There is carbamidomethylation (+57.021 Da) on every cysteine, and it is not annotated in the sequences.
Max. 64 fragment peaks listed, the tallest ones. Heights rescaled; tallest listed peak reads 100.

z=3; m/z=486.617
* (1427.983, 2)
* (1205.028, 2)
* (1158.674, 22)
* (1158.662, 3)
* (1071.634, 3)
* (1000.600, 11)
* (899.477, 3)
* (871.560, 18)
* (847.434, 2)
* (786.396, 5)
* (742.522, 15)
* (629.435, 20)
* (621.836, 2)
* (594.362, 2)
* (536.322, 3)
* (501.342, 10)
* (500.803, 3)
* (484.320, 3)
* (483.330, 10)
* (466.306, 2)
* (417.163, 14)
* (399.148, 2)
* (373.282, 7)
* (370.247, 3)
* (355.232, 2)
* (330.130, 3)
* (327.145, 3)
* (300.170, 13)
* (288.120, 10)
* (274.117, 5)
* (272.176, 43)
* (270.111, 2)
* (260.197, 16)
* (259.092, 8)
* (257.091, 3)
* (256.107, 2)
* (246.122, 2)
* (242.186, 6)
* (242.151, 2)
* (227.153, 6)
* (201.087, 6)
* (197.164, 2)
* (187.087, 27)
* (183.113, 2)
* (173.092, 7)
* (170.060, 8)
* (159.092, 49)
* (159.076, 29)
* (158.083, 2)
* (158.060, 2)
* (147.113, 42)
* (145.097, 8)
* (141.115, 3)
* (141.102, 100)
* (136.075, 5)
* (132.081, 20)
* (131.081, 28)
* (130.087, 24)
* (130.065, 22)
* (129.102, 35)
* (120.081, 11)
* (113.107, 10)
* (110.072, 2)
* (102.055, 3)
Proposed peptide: LWSAEEIKQLLK [confident, 98%]
PTMs: none
Formula: C68H112N16O19
Calculated monoisotopic mass: 1456.8290 Da
Bonds covered: 10 of 11
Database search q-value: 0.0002
From protein: Proteasome subunit alpha type (BJF96_g8002, A0A2J8FMZ3)
Protein positions: 227-238
Organism: Verticillium dahliae
Residues the ladder does not order: L1-W2
Peak identities: E immonium 102.055, y(1)-H2O 129.102, y(1)-NH3 130.087, internal SA-CO 131.081, y(1) 147.113, internal SA 159.076, W immonium 159.092, internal AE-CO 173.092, internal AE 201.087, internal QL 242.151, y(2)-H2O 242.186, internal WS-CO 246.122, internal WS-H2O 256.107, internal EE 259.092, y(2) 260.197, a(2) 272.176, internal WS 274.117, internal SAE 288.120, b(2) 300.170, internal AEE 330.130, internal QLL 355.232, internal IKQ 370.247, y(3) 373.282, internal SAEE 417.163, y(4)-H2O 483.330, y(4)-NH3 484.320, y(8)(2+) 500.803, y(4) 501.342, y(9)(2+) 536.322, y(5) 629.435, y(6) 742.522, y(7) 871.560, y(8) 1000.600, y(9) 1071.634, y(10) 1158.674

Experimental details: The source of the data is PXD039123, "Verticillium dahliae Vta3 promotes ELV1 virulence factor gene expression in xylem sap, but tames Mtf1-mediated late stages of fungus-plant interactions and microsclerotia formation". Organism: Verticillium dahliae JR2. Experimental condition: strain: JR2; material: mycelium; medium: potato dextrose medium; time: 5 days growth; extract: GFP-Trap pull-down eluate. Proteins were proteolysed with trypsin. Recorded on Q Exactive HF. Charge deconvolution was applied to those fragments whose charge was readable.